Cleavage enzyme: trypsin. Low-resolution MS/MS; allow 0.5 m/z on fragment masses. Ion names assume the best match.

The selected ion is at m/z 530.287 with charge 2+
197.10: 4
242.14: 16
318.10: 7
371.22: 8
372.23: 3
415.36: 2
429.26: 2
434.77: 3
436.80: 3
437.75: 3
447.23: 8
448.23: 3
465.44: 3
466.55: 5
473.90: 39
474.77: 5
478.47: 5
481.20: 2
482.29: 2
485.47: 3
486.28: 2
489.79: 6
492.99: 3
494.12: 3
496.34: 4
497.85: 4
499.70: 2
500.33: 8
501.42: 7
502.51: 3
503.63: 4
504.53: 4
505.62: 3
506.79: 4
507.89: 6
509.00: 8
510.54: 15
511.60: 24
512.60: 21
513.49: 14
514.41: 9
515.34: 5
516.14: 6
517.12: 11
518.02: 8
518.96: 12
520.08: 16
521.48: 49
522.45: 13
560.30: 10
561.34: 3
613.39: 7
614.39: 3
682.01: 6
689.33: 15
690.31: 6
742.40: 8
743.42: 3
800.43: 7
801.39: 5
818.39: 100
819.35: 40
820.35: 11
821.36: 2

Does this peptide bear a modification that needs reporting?
Modifications to report: none.

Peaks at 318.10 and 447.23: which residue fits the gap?
The two peaks differ by 129.13; this matches glutamate (E), residue mass 129.04.

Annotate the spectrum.
y7	818.39
precursor-18^2+	521.48
y7 isotope	819.35
y8^2+	473.90
b2	242.14
y6	689.33
y5	560.30
y4	447.23
b4	500.33
b3	371.22
b6	742.40
y3	318.10
b5	613.39
y7-18	800.43
y6 isotope	690.31
y5 isotope	561.34
b6 isotope	743.42
b5 isotope	614.39
b3 isotope	372.23
y4 isotope	448.23
b4-18	482.29

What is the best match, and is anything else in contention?
1. IKEEIENGK (99%)

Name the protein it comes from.
Peptidase (WA45_08745, A0A0H1TEN9, Streptococcus agalactiae), residues 143 to 151 (other genes whose proteins hold it: 2).

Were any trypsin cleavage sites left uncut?
1 found, after K2.

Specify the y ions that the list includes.
y3, y4, y5, y6, y7 and y8.